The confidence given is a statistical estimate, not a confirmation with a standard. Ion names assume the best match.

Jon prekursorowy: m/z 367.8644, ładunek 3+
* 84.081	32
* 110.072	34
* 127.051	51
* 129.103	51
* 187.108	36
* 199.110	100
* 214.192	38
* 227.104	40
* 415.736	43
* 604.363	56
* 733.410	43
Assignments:
- 604.363: y5+
- 733.410: y6+
- 415.736: y7++
- 129.103: y1-H2O+
- 187.108: y3-NH3++
- 84.081: immonium K-NH3
Candidate: GDVPETLKDK (probable, 90%)
Mods: none | Theoretical neutral mass: 1100.5714 Da | Precursor error: +0.0 ppm | Explained intensity: 50% | Bonds covered: 3 of 9 | Precursor neutral mass: 1100.571 Da | Residues whose order the peaks leave open: G1-V3, T6-K10

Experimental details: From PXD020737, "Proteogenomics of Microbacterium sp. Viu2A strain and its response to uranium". organism=Microbacterium sp. Experimental condition: strain: Viu2A. The protease here was trypsin. Mass spectrometer: Q Exactive HF.